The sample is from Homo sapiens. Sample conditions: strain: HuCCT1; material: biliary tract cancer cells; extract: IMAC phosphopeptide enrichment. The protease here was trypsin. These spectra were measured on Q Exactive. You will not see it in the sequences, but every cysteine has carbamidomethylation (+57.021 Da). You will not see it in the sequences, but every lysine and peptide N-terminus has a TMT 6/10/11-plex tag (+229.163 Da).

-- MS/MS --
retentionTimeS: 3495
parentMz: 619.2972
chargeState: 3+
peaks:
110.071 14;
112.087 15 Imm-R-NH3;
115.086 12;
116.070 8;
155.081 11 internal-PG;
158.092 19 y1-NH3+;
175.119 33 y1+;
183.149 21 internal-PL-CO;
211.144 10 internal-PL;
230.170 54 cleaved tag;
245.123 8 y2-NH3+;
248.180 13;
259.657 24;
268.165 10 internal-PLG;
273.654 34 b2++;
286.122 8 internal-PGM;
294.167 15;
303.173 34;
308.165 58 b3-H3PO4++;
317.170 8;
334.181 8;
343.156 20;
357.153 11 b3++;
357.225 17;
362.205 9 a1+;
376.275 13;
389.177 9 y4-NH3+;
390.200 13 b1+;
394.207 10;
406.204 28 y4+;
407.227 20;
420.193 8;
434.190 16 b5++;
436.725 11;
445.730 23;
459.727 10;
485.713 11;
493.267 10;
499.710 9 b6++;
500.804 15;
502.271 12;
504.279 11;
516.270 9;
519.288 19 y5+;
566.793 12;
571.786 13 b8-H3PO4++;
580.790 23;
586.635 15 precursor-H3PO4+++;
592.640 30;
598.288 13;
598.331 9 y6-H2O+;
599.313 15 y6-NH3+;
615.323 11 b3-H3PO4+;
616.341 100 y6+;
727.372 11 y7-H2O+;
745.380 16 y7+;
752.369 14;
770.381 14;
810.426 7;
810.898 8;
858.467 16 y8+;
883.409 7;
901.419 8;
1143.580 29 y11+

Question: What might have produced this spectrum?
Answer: CRS(ph)PGMLEPLGSSR [confident]